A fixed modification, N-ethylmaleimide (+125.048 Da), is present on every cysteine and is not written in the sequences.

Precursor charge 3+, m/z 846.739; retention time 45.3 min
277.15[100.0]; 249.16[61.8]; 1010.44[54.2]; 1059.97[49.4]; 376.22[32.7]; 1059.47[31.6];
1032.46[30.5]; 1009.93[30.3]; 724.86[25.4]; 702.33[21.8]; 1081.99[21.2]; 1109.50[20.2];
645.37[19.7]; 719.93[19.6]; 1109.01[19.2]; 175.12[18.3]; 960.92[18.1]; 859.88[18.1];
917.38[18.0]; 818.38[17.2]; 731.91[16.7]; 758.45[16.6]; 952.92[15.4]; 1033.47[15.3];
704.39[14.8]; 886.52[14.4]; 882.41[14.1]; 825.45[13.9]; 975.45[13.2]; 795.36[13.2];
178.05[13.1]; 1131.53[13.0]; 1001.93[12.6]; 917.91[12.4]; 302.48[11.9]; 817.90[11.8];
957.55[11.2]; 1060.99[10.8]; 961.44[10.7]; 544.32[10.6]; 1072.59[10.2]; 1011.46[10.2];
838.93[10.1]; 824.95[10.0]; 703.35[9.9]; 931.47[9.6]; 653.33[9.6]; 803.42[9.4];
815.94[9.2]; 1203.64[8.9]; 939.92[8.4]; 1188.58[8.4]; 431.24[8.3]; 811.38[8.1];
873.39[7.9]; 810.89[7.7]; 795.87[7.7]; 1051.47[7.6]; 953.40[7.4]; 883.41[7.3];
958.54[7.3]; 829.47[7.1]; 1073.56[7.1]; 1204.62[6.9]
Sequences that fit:
  ERVM[Oxidation]VATQQEMM[Oxidation]DAQLTLQQR (60%)
  ERVM[Oxidation]VATQQEM[Oxidation]MDAQLTLQQR (40%)
The doubt is over which residue is modified.
Source protein: NADH dehydrogenase [ubiquinone] 1 beta subcomplex subunit 7 (Ndufb7, D3ZLT1)
Protein positions: 36-56
Species: Rattus norvegicus
Annotated peaks, assuming the first: 1109.50 = b19-H2O^2+; 645.37 = y5; 175.12 = y1; 859.88 = y14-NH3^2+; 758.45 = y6; 886.52 = y7; 795.36 = y13-H2O^2+; 957.55 = y8; 544.32 = y4; 1072.59 = y9; 931.47 = b8; 803.42 = b7; 1188.58 = b10; 431.24 = y3; 795.87 = y13-NH3^2+

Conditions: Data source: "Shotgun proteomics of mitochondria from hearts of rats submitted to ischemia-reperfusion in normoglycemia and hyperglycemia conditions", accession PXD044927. Sample origin: Rattus norvegicus. Enzyme: trypsin. Spectrometer: Q Exactive HF.